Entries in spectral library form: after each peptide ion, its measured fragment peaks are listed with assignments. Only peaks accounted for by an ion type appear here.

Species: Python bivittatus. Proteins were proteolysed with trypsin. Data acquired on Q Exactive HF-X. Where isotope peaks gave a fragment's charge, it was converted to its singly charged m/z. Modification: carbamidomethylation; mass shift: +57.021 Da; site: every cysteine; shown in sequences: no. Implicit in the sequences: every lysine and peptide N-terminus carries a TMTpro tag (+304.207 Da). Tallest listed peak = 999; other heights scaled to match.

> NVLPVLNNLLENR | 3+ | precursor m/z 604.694
158.09	26	y1-NH3
169.13	187	PV-CO internal
175.12	76	y1
197.13	143	PV internal
228.13	38	LN internal
229.09	42	NN internal
243.13	26	LE internal
244.09	43	EN internal
272.14	51	y2-NH3
289.16	161	y2
305.21	54	tag ion
310.21	28	VLP internal
342.18	60	LNN internal
400.19	21	y3-H2O
418.20	95	y3
419.26	456	b1
424.26	39	PVLN internal
490.33	203	a2
518.33	999	b2
531.29	203	y4
538.30	20	PVLNN internal
631.41	867	b3
644.37	121	y5
651.38	19	PVLNNL internal
728.46	92	b4
741.39	39	y6-NH3
758.41	129	y6
799.53	32	a5
827.53	212	b5
855.43	39	y7-NH3
872.46	154	y7
968.51	35	y8-NH3
985.54	121	y8
1067.58	23	y9-NH3
1084.61	93	y9
Estimated probability: 99%

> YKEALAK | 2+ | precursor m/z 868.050
305.21	615	tag ion
451.32	972	y1
468.28	409	b1
522.36	579	y2
635.44	287	y3
706.48	473	y4
835.52	351	y5
900.58	512	b2
1001.63	138	a3
1029.62	858	b3
1100.66	790	b4
1185.75	153	a5
1213.75	999	b5
1267.82	565	y6
1284.78	803	b6
Estimated probability: 99%